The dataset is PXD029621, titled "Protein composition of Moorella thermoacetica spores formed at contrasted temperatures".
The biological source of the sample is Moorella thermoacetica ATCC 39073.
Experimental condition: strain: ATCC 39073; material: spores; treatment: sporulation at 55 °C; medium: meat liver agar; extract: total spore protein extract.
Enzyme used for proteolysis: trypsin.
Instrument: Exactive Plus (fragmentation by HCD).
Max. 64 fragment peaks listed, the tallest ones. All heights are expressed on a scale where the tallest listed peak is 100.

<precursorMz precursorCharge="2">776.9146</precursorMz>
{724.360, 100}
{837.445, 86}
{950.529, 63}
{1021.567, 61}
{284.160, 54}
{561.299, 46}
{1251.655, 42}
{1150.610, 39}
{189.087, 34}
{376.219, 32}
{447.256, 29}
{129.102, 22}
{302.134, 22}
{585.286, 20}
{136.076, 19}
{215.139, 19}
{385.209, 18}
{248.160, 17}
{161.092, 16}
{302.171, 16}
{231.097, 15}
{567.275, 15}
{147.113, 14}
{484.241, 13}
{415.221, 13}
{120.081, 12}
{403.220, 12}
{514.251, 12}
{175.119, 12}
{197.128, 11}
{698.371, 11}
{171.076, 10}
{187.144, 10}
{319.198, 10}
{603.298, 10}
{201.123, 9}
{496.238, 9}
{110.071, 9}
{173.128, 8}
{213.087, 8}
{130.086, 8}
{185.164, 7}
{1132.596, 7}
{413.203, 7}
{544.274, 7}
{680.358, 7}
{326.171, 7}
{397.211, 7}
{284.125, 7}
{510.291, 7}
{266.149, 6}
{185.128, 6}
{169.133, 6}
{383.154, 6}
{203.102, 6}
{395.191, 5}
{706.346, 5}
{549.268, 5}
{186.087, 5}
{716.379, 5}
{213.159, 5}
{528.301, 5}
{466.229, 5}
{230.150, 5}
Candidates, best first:
  TSLTEALLYNAGATK | 0.99
Modifications: none | Elemental formula: C68H113N17O24 | Intensity explained: 86% | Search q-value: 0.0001
Annotation: y1-H2O at 129.102, y1-NH3 at 130.086, Imm-Y at 136.076, y1 at 147.113, a2 at 161.092, b2-H2O at 171.076, internal-SL-CO at 173.128, internal-AL at 185.128, internal-NA at 186.087, internal-LT-CO at 187.144, b2 at 189.087, internal-LT-H2O at 197.128, internal-SL at 201.123, internal-TE-CO at 203.102, internal-TE-H2O at 213.087, internal-LT at 215.139, y2-H2O at 230.150, internal-TE at 231.097, y2 at 248.160, internal-TEA-H2O at 284.125, b3-H2O at 284.160, internal-TEA at 302.134, b3 at 302.171, y3 at 319.198, y4 at 376.219, b4-H2O at 385.209, b4 at 403.220, internal-LTEA at 415.221, y5 at 447.256, b5-H2O at 514.251, y6-NH3 at 544.274, y6 at 561.299, b6-H2O at 585.286, b6 at 603.298, b7-H2O at 698.371, y7-H2O at 706.346, b7 at 716.379, y7 at 724.360, y8 at 837.445, y9 at 950.529, y10 at 1021.567, y11-H2O at 1132.596, y11 at 1150.610, y12 at 1251.655